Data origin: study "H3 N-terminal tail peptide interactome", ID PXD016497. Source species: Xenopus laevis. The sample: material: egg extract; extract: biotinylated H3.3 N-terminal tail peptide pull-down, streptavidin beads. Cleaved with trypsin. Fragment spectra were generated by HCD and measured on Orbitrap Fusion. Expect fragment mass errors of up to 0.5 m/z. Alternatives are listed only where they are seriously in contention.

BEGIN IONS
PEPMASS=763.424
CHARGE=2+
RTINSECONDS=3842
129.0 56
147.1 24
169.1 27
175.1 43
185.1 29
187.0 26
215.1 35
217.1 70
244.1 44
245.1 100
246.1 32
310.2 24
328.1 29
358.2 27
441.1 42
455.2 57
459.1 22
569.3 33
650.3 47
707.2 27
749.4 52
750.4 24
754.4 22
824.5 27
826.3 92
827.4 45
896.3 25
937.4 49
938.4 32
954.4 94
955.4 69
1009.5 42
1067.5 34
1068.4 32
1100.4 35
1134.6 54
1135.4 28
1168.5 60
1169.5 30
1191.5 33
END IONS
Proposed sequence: LMITIQGTVNPNPK (prob. 99%)
Molecular formula: C67H116N18O20S | Calculated monoisotopic mass: 1524.8334 Da | Share of listed intensity explained: 59% | Bonds covered: 10 of 13 | Protein match: Galectin (lgals3.L, Q7ZSY1) | Protein positions: 141-154 | Measured neutral mass: 1524.833 Da | Order not fixed by the main ion series: G7-V9, P11-N12
Fragment annotation: 147.1 -> y1, 244.1 -> y2, 455.2 -> y4, 569.3 -> y5, 826.3 -> y8, 954.4 -> y9, 1067.5 -> y10, 1168.5 -> y11, 707.2 -> y13^2, 245.1 -> b2, 459.1 -> b4, 129.0 -> y1-18, 650.3 -> y6-18, 441.1 -> b4-18, 217.1 -> a2, 358.2 -> y3 or b3, 754.4 -> p-18^2, 827.4 -> y8 13C, 955.4 -> y9 13C, 1169.5 -> y11 13C